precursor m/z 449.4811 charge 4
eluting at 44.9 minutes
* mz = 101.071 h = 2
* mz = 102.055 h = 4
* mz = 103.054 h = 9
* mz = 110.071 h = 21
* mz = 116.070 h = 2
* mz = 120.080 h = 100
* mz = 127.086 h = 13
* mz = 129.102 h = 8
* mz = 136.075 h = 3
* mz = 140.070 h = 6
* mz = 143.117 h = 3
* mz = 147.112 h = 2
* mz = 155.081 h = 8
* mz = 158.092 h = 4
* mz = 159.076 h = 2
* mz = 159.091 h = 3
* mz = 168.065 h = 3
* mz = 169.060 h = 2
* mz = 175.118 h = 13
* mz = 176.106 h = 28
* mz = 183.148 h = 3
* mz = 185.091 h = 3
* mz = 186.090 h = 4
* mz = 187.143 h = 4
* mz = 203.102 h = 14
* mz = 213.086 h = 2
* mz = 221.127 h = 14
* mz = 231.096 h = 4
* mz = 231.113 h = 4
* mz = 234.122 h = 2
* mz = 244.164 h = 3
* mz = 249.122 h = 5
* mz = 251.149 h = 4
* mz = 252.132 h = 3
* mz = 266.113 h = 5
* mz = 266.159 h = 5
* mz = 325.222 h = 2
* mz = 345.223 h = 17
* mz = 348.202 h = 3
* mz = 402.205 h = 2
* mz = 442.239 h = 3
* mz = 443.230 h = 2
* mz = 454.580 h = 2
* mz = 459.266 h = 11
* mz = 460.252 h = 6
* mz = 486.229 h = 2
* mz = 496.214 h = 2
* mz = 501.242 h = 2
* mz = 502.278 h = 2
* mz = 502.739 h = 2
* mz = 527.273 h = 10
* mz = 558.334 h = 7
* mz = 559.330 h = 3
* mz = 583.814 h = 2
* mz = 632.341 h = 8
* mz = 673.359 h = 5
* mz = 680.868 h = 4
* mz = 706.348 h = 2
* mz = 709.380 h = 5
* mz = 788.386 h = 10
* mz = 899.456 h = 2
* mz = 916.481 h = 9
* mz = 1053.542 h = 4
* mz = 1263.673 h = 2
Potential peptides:
* FTEGPPLHKDDVNGIR (near certain)
Elemental formula: C79H123N23O25
Precursor mass error: -6.0 ppm
Bond coverage: 13 of 15
Species: Homo sapiens
Neutral mass: 1793.895 Da
Peaks accounted for: imm E (102.055) | imm H (110.071) | imm F (120.080) | internal GP-CO (127.086) | internal GP (155.081) | y1-NH3 (158.092) | y1 (175.118) | internal TE-CO (203.102) | internal TE-H2O (213.086) | a2 (221.127) | internal TE (231.096) | b2-H2O (231.113) | b2 (249.122) | internal LH (251.149) | internal GPP (252.132) | internal HK (266.159) | y3 (345.223) | internal PLH (348.202) | y4-NH3 (442.239) | y4 (459.266) | internal HKDD (496.214) | y9^2 (527.273) | y5 (558.334) | y10^2 (583.814) | y11^2 (632.341) | y6 (673.359) | y12^2 (680.868) | internal PLHKDD (706.348) | y13^2 (709.380) | y7 (788.386) | y8-NH3 (899.456) | y8 (916.481) | y9 (1053.542) | y11 (1263.673)

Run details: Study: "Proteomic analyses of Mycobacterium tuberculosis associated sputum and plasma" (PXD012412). The study covers Mycobacterium tuberculosis and Homo sapiens. Sample details: extract: FASP tryptic digest. Proteins were subjected to digestion with trypsin. Note that the data were acquired on Q Exactive with HCD fragmentation.